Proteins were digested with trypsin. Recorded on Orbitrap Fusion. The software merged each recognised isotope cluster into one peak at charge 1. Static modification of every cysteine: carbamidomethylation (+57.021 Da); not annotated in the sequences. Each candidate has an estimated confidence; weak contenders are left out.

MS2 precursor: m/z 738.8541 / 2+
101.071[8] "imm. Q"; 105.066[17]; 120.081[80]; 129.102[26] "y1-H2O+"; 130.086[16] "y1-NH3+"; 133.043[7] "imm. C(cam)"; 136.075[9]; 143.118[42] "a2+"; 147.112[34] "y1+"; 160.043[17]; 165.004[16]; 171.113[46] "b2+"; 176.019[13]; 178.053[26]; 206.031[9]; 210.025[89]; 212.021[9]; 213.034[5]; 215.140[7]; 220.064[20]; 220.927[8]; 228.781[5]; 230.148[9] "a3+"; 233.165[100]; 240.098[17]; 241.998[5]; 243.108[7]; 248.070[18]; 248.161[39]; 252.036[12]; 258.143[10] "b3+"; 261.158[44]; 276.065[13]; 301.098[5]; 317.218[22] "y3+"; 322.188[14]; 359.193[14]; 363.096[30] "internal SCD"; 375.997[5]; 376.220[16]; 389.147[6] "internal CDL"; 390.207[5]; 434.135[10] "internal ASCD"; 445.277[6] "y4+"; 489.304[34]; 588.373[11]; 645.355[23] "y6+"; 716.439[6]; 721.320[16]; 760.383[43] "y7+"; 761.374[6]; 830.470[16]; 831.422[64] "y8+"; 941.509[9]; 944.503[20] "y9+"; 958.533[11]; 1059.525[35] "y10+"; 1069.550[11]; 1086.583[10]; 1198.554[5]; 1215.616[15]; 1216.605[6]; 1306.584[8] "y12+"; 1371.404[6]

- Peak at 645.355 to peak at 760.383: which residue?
  The match is aspartate (D): gap 115.028, residue mass 115.027.

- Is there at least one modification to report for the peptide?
  No.

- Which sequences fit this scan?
  VASCDLADAEQAVK (0.99)

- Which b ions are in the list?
  b2 and b3.

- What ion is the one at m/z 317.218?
  m/z 317.218 corresponds to y3+, i.e. the last 3 residues (AVK), charge 1+.

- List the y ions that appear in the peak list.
  y1, y3, y4, y6, y7, y8, y9, y10 and y12.

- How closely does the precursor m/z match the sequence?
  The expected m/z is 738.8536, making the error +0.7 ppm.